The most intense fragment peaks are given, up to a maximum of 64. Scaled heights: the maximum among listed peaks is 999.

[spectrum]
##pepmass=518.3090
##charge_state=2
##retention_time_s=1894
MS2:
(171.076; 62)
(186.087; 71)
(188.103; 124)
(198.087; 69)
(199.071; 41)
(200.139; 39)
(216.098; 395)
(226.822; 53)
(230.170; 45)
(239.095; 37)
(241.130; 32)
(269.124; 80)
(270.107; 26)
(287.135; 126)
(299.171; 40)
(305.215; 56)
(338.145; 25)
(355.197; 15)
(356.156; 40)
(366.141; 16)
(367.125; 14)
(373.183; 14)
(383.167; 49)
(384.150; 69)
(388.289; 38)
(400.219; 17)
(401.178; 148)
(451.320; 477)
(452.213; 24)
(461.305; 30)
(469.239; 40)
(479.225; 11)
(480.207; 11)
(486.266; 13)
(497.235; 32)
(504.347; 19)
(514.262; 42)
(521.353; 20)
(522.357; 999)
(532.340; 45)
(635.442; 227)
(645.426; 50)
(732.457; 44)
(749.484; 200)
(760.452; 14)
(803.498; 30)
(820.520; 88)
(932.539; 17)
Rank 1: NTANIAK[TMTpro]
Confidence in the match: 0.99
Modified residues: a TMTpro tag on K7
Chemical formula: C38[13C]7H79N11[15N]2O14
Mass error: -1.0 ppm
Explained intensity: 84%
Bond coverage: 5 of 6
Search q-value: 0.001
Precursor neutral mass: 1034.603 Da
Identified fragments: {"186.09": "AN internal", "188.10": "a2", "198.09": "b2-18", "199.07": "b2-17", "216.10": "b2", "269.12": "b3-18", "270.11": "b3-17", "287.14": "b3", "299.17": "ANI internal", "305.22": "intact tag", "373.18": "a4", "383.17": "b4-18", "384.15": "b4-17", "400.22": "TANI internal", "401.18": "b4", "451.32": "y1", "486.27": "a5", "497.24": "b5-17", "504.35": "y2-18", "514.26": "b5", "522.36": "y2", "635.44": "y3", "732.46": "y4-17", "749.48": "y4", "803.50": "y5-17", "820.52": "y5"}

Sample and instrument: The peptides result from digestion with trypsin. Mass spectrometer: Orbitrap Fusion Lumos.